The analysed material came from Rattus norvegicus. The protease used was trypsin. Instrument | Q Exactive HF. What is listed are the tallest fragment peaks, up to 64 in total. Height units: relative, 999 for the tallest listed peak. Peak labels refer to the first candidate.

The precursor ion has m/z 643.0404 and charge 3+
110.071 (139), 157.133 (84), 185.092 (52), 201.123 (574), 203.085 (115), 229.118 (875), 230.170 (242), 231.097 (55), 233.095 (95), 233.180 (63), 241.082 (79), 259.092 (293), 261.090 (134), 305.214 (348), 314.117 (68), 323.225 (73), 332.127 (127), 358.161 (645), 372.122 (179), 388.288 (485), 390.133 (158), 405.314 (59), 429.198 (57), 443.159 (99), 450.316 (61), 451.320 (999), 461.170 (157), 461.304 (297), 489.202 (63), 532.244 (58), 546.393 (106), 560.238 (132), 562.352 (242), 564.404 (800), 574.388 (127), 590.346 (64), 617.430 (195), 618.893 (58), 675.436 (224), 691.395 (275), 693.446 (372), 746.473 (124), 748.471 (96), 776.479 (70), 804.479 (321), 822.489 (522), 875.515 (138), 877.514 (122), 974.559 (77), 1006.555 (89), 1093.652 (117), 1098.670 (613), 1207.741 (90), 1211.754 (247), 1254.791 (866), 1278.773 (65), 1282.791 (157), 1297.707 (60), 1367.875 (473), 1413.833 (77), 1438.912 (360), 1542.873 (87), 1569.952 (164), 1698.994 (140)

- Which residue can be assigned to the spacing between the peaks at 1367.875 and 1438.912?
  Spacing 71.037 -> alanine (A), residue mass 71.037.

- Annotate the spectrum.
  451.320 = y1 +K(tmtpro), 564.404 = y2 +I, 693.446 = y3 +E, 822.489 = y4 +E, 1254.791 = y5 +K(tmtpro), 1367.875 = y6 +I, 1438.912 = y7 +A, 1569.952 = y8 +M, 1698.994 = y9 +E, 229.118 = b2 +VE, 358.161 = b3 +E, 489.202 = b4 +M, 560.238 = b5 +A, 546.393 = y2-H2O, 675.436 = y3-H2O, 804.479 = y4-H2O, 618.893 = y5-H2O^2, 776.479 = y8-H2O^2, 201.123 = a2, 532.244 = a5, 203.085 = internal MA, 231.097 = internal EE-CO, 233.095 = internal EM-CO, 241.082 = internal EE-H2O, 259.092 = internal EE, 261.090 = internal EM, 314.117 = internal EMA-H2O, 332.127 = internal EMA, 372.122 = internal EEM-H2O, 390.133 = internal EEM, 461.170 = internal EEMA, 562.352 = internal K(tmtpro)E, 617.430 = internal AIK(tmtpro), 691.395 = internal K(tmtpro)EE, 746.473 = internal AIK(tmtpro)E, 748.471 = internal MAIK(tmtpro), 305.214 = cleaved tag

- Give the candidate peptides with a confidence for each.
  VEEMAIK(tmtpro)EEIK(tmtpro) (confidence 99%)

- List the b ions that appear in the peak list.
  b2, b3, b4 and b5.